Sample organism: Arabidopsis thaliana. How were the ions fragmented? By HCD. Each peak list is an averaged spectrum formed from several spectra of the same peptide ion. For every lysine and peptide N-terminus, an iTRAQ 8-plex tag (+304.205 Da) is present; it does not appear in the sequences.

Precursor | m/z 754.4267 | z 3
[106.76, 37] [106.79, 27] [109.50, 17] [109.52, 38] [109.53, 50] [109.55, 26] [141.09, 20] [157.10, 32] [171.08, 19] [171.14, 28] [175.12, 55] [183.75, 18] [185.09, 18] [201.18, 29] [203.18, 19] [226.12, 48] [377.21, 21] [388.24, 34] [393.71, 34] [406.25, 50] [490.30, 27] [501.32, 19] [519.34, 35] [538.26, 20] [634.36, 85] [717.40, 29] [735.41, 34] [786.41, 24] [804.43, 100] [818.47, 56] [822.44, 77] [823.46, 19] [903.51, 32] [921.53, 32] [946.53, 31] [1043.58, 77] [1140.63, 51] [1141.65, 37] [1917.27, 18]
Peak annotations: 157.10: SP-CO internal, 175.12: y1, 185.09: SP internal, 226.12: PQ internal, 377.21: y3, 406.25: b1, 490.30: y4, 501.32: b2-H2O, 519.34: b2, 538.26: PPQSQ internal, 634.36: b3, 717.40: b4-H2O, 735.41: b4, 804.43: b5-H2O, 818.47: y7, 822.44: b5, 823.46: b5 M+1, 903.51: b6-H2O, 921.53: b6, 946.53: y8, 1043.58: y9, 1140.63: y10
ID: TIDTSVISPPQSQILTTR
How sure: 0.99
Chemical formula: C91[13C]7H169N26[15N]O33; Matched intensity: 67%; Species: Arabidopsis thaliana